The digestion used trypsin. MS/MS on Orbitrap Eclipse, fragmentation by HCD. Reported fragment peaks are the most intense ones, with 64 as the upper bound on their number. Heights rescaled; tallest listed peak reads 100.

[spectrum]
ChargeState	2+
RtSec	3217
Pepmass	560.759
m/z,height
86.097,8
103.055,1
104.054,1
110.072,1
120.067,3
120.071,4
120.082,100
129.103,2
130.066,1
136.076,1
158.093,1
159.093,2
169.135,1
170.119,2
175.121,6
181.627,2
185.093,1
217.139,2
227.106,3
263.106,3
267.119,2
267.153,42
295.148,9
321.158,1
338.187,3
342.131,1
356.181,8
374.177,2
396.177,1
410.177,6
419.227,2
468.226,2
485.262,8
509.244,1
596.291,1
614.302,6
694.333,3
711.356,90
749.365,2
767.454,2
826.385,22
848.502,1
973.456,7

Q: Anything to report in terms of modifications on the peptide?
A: No modifications to list.

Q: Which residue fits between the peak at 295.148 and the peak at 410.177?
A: The residue mass of aspartate (D) is 115.027, which matches the gap of 115.029.

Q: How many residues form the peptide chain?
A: Residue count: 8.

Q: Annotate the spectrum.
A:
ion	m/z
y1	175.121
y2	338.187
y3	485.262
y4	614.302
y5	711.356
y5²⁺	356.181
y6	826.385
y7	973.456
b2	295.148
b3	410.177
y1-NH3	158.093
y2-NH3	321.158
y3-NH3	468.226
y4-H2O	596.291
y5-NH3	694.333
a2	267.153
PE internal	227.106
FD internal	263.106
PEF internal	374.177
immonium F	120.082
immonium Y	136.076

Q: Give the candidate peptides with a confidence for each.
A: FFDPEFYR - near certain, 99%

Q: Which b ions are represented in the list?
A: b2 and b3.

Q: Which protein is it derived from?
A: Proline iminopeptidase (PIP, P93732), residues 117 to 124; number of other genes with the same peptide: 4.

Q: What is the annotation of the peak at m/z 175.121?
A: The signal at m/z 175.121 is annotated y1: the last residue (R), charge 1+.

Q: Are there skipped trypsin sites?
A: Zero missed sites.